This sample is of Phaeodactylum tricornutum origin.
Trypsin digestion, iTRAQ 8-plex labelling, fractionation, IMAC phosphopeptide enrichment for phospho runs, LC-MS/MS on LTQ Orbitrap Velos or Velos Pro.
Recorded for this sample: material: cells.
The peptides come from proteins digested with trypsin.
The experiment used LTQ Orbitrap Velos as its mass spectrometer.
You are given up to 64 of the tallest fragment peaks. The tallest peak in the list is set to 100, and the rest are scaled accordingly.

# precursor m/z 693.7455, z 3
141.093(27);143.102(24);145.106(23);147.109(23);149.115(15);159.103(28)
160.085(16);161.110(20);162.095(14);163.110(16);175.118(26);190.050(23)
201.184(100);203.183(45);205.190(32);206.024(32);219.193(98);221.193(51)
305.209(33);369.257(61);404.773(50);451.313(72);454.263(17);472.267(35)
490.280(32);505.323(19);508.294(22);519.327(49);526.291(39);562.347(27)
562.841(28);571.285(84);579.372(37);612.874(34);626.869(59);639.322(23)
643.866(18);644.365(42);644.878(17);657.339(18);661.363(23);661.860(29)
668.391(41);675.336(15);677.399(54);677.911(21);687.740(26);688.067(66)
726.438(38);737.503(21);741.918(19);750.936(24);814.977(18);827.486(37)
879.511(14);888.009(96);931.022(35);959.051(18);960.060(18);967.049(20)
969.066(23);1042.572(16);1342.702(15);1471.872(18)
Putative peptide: [iTRAQ8plex]-K[iTRAQ8plex]ATQSQTFQK[iTRAQ8plex]
Confidence: 99%
Molecular formula: C71[13C]21H155N24[15N]3O26; Monoisotopic mass: 2078.2252 Da; Mass error: -5.1 ppm; Matched intensity: 36%; Bond coverage: 8 of 9
Fragment annotation: y1 = 451.313; y2 = 579.372; y3 = 726.438; y4 = 827.486; y6 = 1042.572; y9 = 1342.702; b1 = 737.503; b1++ = 369.257; b2++ = 404.773; b4++ = 519.327; b5++ = 562.841; b6++ = 626.869; b7++ = 677.399; b8++ = 750.936; y2-NH3 = 562.347; b7-H2O++ = 668.391; b8-H2O++ = 741.918; p-H2O+++ = 687.740; p-NH3+++ = 688.067; whole tag = 305.209